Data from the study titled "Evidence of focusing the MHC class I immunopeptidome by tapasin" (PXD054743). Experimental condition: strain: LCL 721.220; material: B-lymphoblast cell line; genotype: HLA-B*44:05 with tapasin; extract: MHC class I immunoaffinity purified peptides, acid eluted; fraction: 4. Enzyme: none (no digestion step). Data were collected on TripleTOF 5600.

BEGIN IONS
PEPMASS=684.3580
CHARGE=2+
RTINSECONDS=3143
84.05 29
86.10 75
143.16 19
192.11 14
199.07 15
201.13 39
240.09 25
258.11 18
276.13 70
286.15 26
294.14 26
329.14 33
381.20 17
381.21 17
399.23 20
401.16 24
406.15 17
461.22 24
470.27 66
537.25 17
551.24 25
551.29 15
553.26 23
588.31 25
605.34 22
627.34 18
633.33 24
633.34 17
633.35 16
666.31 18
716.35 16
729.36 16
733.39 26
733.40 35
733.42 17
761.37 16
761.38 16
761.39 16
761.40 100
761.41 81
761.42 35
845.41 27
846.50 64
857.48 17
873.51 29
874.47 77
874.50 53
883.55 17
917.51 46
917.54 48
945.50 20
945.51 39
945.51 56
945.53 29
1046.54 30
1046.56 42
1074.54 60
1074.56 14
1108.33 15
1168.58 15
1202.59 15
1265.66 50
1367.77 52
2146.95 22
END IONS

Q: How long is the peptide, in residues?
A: The peptide has 11 residues.

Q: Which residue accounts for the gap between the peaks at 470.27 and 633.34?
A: The gap amounts to 163.07; the matching residue is tyrosine (Y) at residue mass 163.06.

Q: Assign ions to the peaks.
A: {"y2 +QF": 294.14, "b2 +RE": 286.15, "b3 +L": 399.23, "b4 +A": 470.27, "b5 +Y": 633.34, "b6 +Q": 761.40, "b6²⁺": 381.20, "b7 +I": 874.47, "b8 +A": 945.51, "b9 +E": 1074.56, "b10 +Q": 1202.59, "y2-H2O": 276.13, "a6": 733.40, "a8": 917.51, "a9": 1046.56, "int. AEQ": 329.14, "immonium L/I": 86.10}

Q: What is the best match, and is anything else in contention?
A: RELAYQIAEQF
Match probability: 0.99

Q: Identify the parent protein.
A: Probable ATP-dependent RNA helicase DDX49 (DDX49, Q9Y6V7), residues 80 to 90.

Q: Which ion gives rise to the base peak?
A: The peak at m/z 761.40 is b6: the first 6 residues (RELAYQ), charge 1+.

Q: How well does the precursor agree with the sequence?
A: +9.7 ppm, based on a calculated m/z of 684.3513.

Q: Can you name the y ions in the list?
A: y2.